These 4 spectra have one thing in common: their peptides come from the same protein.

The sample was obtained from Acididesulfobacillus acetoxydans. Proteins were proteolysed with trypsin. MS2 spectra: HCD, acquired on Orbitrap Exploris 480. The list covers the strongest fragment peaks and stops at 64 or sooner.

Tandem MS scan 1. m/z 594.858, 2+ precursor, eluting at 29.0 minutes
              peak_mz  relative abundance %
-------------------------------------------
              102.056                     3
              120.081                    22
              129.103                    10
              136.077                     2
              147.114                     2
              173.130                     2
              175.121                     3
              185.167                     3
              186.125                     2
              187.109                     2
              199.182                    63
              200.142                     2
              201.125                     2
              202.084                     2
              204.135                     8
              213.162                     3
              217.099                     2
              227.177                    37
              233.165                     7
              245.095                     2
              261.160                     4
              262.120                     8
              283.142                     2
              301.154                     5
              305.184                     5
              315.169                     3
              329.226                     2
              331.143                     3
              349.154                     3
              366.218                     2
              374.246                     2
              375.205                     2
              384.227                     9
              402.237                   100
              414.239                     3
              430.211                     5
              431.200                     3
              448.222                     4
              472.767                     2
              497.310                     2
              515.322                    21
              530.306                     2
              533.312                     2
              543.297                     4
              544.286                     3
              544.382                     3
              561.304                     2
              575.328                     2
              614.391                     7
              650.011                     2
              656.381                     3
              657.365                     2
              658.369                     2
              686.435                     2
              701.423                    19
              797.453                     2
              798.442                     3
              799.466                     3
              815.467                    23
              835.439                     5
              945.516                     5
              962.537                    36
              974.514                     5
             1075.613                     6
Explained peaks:
m/z 402.237: y4
m/z 199.182: a2
m/z 227.177: b2
m/z 962.537: y9
m/z 815.467: y8
m/z 120.081: immonium F
m/z 515.322: y5
m/z 701.423: y7
m/z 129.103: y1-H2O
m/z 384.227: y4-H2O
m/z 262.120: int FN
m/z 204.135: y2
m/z 614.391: y6
m/z 233.165: int LF-CO
m/z 1075.613: y10
m/z 305.184: y3
m/z 945.516: y9-NH3
m/z 301.154: int NSV
m/z 261.160: int LF
m/z 448.222: int FNSV
m/z 185.167: int VI-CO
m/z 798.442: y8-NH3
m/z 213.162: int VI
m/z 656.381: b6-H2O
m/z 349.154: int FNS
m/z 331.143: int FNS-H2O
m/z 414.239: int NSVI
m/z 497.310: y5-H2O
m/z 797.453: y8-H2O
m/z 147.114: y1
m/z 472.767: y9-H2O++
m/z 375.205: int LFN
m/z 202.084: int NS
m/z 575.328: b5
m/z 187.109: y2-NH3
m/z 283.142: int NSV-H2O
m/z 374.246: b3
m/z 657.365: b6-NH3
m/z 186.125: y2-H2O
Candidate sequences:
1. ILFNSVIPTGK, probability 99%

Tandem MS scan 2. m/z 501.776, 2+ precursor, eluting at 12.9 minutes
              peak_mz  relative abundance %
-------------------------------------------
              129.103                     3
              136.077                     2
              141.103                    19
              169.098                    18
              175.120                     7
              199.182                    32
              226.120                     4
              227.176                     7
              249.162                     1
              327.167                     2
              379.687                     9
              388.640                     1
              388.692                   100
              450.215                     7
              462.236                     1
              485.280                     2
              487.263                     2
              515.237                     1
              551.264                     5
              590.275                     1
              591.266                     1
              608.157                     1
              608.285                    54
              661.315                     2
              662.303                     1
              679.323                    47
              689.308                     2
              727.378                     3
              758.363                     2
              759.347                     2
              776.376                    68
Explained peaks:
m/z 388.692: y8++
m/z 776.376: y8
m/z 608.285: y6
m/z 679.323: y7
m/z 199.182: a2
m/z 141.103: int PA-CO
m/z 169.098: int PA
m/z 379.687: y8-H2O++
m/z 450.215: y4
m/z 227.176: b2
m/z 175.120: y1
m/z 551.264: y5
m/z 226.120: int PAG
m/z 327.167: int PAGT
m/z 759.347: y8-NH3
m/z 758.363: y8-H2O
m/z 661.315: y7-H2O
m/z 590.275: y6-H2O
m/z 662.303: y7-NH3
Candidate sequences:
1. LIPAGTGMSR, probability 99%

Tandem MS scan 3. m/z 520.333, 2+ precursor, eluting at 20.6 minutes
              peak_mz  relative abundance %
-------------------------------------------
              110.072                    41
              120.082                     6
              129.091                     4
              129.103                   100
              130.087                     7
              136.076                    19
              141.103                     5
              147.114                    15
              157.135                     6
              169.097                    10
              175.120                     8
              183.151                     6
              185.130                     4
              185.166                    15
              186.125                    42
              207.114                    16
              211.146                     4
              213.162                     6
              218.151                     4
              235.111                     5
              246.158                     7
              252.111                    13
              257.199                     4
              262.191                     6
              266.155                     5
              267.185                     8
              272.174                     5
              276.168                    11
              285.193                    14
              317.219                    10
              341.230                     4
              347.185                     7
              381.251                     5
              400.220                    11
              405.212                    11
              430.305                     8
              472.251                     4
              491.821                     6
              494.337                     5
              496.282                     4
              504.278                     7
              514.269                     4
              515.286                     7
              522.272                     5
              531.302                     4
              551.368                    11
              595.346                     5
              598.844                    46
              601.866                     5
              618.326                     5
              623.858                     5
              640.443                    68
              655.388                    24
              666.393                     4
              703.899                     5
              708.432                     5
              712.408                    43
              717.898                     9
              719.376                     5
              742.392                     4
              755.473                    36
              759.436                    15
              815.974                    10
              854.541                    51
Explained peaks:
m/z 129.103: y1-H2O
m/z 640.443: y6
m/z 854.541: y8
m/z 186.125: b2
m/z 755.473: y7
m/z 147.114: y1
m/z 285.193: b3
m/z 400.220: b4
m/z 169.097: b2-NH3
m/z 317.219: y3
m/z 430.305: y4
m/z 267.185: b3-H2O
m/z 130.087: y1-NH3
m/z 491.821: y9++
m/z 494.337: int PLLGL
m/z 381.251: int PLLG
m/z 257.199: a3
Candidate sequences:
1. GKVDPLLGLK, probability 99%
Probably co-isolated: ALRPLPEKFHGLTNVETR [z=4] - y1 175.120, b2 185.130, y2 276.168, b3 341.230, y3 405.212, y4 504.278, b5 551.368, y5 618.326, y6 719.376

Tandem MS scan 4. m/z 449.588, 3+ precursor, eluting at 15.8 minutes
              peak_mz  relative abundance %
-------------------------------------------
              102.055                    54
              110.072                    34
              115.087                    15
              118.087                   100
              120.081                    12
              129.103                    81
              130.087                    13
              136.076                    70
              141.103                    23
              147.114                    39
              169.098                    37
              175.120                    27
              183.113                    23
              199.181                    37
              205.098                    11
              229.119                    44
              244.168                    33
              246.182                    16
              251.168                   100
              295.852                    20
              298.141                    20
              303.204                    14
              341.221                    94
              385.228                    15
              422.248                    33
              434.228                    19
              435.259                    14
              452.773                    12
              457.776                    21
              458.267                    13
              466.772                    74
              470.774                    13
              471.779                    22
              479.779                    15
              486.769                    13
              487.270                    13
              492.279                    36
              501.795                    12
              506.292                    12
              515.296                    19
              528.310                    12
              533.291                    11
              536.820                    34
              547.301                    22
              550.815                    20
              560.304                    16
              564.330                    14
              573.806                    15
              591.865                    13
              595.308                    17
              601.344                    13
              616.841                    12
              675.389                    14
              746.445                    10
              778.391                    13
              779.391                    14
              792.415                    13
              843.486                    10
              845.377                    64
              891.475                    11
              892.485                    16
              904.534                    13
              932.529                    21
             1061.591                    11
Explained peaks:
m/z 118.087: y1
m/z 466.772: b8++
m/z 136.076: immonium Y
m/z 102.055: immonium E
m/z 229.119: y2-H2O
m/z 422.248: b7-H2O++
m/z 547.301: b4
m/z 932.529: b8
m/z 298.141: int PAE
m/z 550.815: b10++
m/z 515.296: b9++
m/z 675.389: b5
m/z 904.534: a8
m/z 506.292: b9-H2O++
m/z 843.486: b7-H2O
Candidate sequences:
1. YRNLKVSAPAEV, probability 99%

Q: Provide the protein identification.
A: DNA-directed RNA polymerase subunit beta' (rpoC, A0A8S0WLQ8).

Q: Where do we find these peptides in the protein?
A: ILFNSVIPTGK (553-563), GKVDPLLGLK (1118-1127), LIPAGTGMSR (1135-1144), YRNLKVSAPAEV (1145-1156).

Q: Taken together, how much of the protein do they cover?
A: 43 of the 1156 residues, or 4%.